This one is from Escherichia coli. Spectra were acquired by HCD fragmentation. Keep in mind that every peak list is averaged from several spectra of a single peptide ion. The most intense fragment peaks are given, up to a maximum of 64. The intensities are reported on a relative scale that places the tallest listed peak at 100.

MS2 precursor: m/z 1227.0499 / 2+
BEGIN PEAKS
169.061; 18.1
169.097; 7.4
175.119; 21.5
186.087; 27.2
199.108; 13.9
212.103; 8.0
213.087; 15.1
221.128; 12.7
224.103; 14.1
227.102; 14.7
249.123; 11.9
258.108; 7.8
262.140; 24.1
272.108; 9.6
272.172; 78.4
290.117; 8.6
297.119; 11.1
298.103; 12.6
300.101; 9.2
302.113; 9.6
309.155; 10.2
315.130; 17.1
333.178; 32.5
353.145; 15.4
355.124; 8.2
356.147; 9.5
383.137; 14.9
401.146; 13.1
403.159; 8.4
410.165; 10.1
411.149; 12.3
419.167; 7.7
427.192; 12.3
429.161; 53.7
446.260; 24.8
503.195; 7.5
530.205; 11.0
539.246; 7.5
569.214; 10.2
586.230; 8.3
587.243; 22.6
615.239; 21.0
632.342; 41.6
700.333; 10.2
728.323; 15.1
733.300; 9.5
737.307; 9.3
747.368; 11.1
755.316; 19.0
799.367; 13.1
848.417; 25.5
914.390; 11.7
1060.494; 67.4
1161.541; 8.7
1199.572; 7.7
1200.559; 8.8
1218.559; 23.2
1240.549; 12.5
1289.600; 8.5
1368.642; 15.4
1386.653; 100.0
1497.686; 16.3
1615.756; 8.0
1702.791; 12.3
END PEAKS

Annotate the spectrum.
262.140 [y2 +DK] | 333.178 [y3 +A] | 446.260 [y4 +L] | 632.342 [y5 +W] | 747.368 [y6 +D] | 848.417 [y7 +T] | 1060.494 [y9 +PD] | 1161.541 [y10 +T] | 1218.559 [y11 +G] | 1289.600 [y12 +A] | 1386.653 [y13 +P] | 1615.756 [y15 +TQ] | 1702.791 [y16 +S] | 186.087 [b2 +GQ] | 315.130 [b3 +E] | 503.195 [b5 +GM] | 1200.559 [y11-H2O] | 1368.642 [y13-H2O] | 1497.686 [y14-NH3] | 169.061 [b2-NH3] | 297.119 [b3-H2O] | 298.103 [b3-NH3] | 355.124 [b4-NH3] | 586.230 [b6-H2O] | 733.300 [b7-H2O] | 169.097 [internal-PA] | 199.108 [internal-TP] | 213.087 [internal-PD] | 221.128 [internal-TF-CO] | 249.123 [internal-TF] | 258.108 [internal-QE] | 272.108 [internal-GMT-H2O] | 290.117 [internal-GMT] | 302.113 [internal-DW] | 403.159 [internal-TDW] | 429.161 [internal-PDTD] | 539.246 [internal-PAGTPD] | 615.239 [internal-PDTDW] | 728.323 [internal-PDTDWL]

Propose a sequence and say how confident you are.
GQEGMTFSTQPAGTPDTDWLADK
ID confidence: 0.99

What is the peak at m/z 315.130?
The ion at m/z 315.130 is b3, corresponding to the first 3 residues (GQE), charge 1+.

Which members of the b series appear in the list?
b2, b3 and b5.

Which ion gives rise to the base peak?
The signal at m/z 1386.653 corresponds to y13, namely the last 13 residues (PAGTPDTDWLADK), charge 1+.